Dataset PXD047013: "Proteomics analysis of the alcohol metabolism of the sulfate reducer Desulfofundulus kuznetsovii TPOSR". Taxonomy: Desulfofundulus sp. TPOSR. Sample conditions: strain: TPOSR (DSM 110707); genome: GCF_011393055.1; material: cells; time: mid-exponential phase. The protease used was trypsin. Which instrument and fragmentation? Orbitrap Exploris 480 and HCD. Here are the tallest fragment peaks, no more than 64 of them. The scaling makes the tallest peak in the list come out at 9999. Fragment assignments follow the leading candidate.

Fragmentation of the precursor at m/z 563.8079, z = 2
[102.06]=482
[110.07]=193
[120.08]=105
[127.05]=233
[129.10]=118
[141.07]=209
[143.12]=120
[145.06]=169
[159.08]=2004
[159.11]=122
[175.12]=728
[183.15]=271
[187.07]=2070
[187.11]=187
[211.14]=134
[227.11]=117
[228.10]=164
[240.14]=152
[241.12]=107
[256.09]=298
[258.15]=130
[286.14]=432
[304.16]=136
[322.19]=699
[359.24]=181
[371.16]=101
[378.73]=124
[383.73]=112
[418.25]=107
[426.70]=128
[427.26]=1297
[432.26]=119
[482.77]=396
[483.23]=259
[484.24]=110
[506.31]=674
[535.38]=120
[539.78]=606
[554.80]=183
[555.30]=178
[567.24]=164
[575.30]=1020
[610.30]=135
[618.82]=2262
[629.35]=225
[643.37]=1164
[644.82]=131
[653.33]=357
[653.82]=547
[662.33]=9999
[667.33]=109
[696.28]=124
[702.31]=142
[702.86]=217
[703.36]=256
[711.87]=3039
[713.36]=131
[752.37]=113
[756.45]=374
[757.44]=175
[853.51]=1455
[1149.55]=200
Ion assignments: Imm-E at 102.06, Imm-H at 110.07, Imm-F at 120.08, b2-H2O at 127.05, b2 at 145.06, y1 at 175.12, b3-H2O at 256.09, y5²⁺ at 322.19, y3 at 359.24, b4 at 371.16, y6²⁺ at 378.73, y7²⁺ at 427.26, y8-H2O²⁺ at 482.77, b5 at 484.24, y4 at 506.31, p-H2O²⁺ at 554.80, p-NH3²⁺ at 555.30, y5 at 643.37, y6 at 756.45, y7 at 853.51
Top hit: GSEPIHFALR (confidence 0.99)
Mods: none
Chemical formula: C51H79N15O14
Monoisotopic mass: 1125.5931 Da
Matched intensity: 25%
Backbone bonds with an ion: 7 of 9
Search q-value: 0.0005
Source protein: NADH-quinone oxidoreductase subunit E (SAMN02745219_02956, A0A1M6KRI9)
Residues: 90-99
Order not shown by the fragments: G1-S2, A8-L9